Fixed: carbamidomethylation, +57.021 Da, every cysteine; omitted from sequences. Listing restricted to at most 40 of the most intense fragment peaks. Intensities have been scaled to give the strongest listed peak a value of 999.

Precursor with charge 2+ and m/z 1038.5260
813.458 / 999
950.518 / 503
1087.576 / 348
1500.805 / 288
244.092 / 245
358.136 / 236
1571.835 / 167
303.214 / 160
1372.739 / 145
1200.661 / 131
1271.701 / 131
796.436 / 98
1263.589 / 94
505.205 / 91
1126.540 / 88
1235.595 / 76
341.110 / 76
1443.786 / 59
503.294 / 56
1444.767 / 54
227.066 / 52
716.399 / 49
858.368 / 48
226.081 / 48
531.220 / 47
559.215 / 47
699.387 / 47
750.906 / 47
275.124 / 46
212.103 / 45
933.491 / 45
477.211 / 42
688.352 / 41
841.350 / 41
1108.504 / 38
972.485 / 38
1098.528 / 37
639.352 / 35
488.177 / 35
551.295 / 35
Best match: DQNFAGATAIHHPNVAEKR [high, 99%]
Calculated mass: 2075.0297 Da | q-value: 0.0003 | Protein: Lysyl endopeptidase (Q7M135) | Taxon: Lysobacter enzymogenes | Order not shown by the fragments: D1-Q2, N14-V15, A16-E17, K18-R19
Assignments: 212.103 is internal PN, 226.081 is b(2)-H2O, 227.066 is b(2)-NH3, 244.092 is b(2), 275.124 is internal HH, 303.214 is y(2), 341.110 is b(3)-NH3, 358.136 is b(3), 477.211 is a(4), 488.177 is b(4)-NH3, 503.294 is y(4), 505.205 is b(4), 559.215 is b(5)-NH3, 716.399 is y(6), 750.906 is y(14) 2+, 796.436 is y(7)-NH3, 813.458 is y(7), 858.368 is b(9)-H2O, 933.491 is y(8)-NH3, 950.518 is y(8), 1087.576 is y(9), 1200.661 is y(10), 1235.595 is a(12), 1263.589 is b(12), 1271.701 is y(11), 1372.739 is y(12), 1443.786 is y(13), 1500.805 is y(14), 1571.835 is y(15)

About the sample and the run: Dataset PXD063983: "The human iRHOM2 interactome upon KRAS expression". Source species: Homo sapiens. Sample conditions: material: cells (anti-HA immunoprecipitate); genotype: empty vector; treatment: KRAS G12V expression; medium: DMEM high glucose with 10% FBS; extract: anti-HA pull-down, on-bead tryptic digest. Enzymatic digestion was performed using trypsin. For these measurements the instrument was Q Exactive and fragmentation was done by HCD.